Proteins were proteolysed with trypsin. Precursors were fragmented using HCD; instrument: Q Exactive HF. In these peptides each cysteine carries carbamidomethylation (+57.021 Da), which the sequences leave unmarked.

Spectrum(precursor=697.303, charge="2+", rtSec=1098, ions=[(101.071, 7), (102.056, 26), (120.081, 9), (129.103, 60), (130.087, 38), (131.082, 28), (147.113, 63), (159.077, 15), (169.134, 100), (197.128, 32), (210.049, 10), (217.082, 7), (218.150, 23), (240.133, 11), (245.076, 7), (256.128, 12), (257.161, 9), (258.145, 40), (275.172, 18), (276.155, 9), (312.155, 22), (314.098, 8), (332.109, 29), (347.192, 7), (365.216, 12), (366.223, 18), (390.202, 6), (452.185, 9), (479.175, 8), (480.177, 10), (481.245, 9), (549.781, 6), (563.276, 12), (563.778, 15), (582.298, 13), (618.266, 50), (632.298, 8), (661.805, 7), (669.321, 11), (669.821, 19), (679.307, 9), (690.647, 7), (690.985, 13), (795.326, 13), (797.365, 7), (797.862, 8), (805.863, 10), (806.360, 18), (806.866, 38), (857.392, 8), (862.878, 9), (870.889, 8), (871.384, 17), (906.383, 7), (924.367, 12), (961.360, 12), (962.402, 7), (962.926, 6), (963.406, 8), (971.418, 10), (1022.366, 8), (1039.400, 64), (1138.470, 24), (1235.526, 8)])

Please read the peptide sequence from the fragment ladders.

Precursor m/z = 697.303, charge = 2+, neutral mass = 1392.591 Da.

y ladder, read from the C-terminal end, beginning with water plus a proton (19.018):
y1 147.113: +128.095 = K
y2 275.172: +128.059 = Q
y3 390.202: +115.030 = D
y5 632.298: +242.096 = perhaps N + Q (order unknown)
y6 795.326: +163.028 = M(+31.99)
y7 924.367: +129.041 = E
y8 1039.400: +115.033 = D
y9 1138.470: +99.070 = V
y10 1235.526: +97.056 = P
The whole peptide (MH+) lies 158.07 above the last y ion, matching perhaps A + S, or G + T (order unknown)

The b ladder begins at 1.007 (a proton) and is read from the N-terminus:
b2 159.077: +158.070 = perhaps A + S, or G + T (order unknown)
b3 256.128: +97.051 = P

Reading, N- to C-terminus: <gap 158.070>PVDEM(diox)<gap 242.096>DQK (unresolved stretches are given as masses).

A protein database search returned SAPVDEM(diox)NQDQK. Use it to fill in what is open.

158.070 = SA (calculated 158.069)
242.096 = NQ (calculated 242.102)
The peptide's calculated mass is 1392.583 Da.

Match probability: 0.90
Fragment matches: {"101.071": "imm. Q", "102.056": "imm. E", "129.103": "y1-H2O+", "130.087": "y1-NH3+", "131.082": "a2+", "147.113": "y1+", "159.077": "b2+", "256.128": "b3+", "257.161": "y2-H2O+", "258.145": "y2-NH3+", "275.172": "y2+", "312.155": "internal PVD", "390.202": "y3+", "618.266": "y10++", "632.298": "y5+", "795.326": "y6+", "924.367": "y7+", "1022.366": "y8-NH3+", "1039.400": "y8+", "1138.470": "y9+", "1235.526": "y10+"}